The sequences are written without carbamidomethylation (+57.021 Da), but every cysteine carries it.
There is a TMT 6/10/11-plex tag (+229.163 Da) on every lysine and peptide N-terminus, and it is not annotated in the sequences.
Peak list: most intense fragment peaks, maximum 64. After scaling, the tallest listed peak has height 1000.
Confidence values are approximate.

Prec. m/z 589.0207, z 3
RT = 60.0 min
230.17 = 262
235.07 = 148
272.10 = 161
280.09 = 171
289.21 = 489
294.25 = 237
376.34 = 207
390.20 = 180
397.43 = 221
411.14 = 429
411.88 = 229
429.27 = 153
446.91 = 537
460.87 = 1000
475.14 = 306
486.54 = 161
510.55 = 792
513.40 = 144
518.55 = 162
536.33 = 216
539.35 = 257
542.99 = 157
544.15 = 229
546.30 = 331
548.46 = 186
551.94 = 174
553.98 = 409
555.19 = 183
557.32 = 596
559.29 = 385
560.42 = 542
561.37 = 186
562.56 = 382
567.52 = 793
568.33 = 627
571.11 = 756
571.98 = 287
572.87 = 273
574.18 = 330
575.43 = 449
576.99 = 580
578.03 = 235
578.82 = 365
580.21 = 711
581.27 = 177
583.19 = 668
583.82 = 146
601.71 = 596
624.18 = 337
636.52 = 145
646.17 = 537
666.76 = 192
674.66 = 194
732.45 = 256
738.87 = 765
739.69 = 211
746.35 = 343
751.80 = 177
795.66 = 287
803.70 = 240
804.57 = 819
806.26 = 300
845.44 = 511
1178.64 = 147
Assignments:
289.21  y2
475.14  y4
546.30  y5
746.35  y7
845.44  y8
1178.64  y11
294.25  b1++
460.87  b4++
510.55  b5++
646.17  b8++
674.66  b9++
738.87  b10++
272.10  y2-NH3
551.94  b6-H2O++
559.29  a1
583.19  parent-H2O+++
Potential peptides:
#1 KPHVVTVAGENR, confident, 99%
PTMs: only the fixed ones | Chemical formula: C72[13C]8H135N21[15N]2O21 | Mass error: -0.5 ppm | Cleavages seen: 7 of 11 | Protein: Transcription elongation factor SPT6 (SUPT6H, Q7KZ85) | Protein positions: 844-855 | Taxon: Homo sapiens | Neutral mass: 1764.040 Da

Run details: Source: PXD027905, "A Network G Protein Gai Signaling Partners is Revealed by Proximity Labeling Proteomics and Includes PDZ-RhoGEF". organism=Homo sapiens. Cleavage enzyme: trypsin. Instrument: Orbitrap Fusion (fragmentation by CID). Low-resolution MS/MS; allow 0.5 m/z on fragment masses.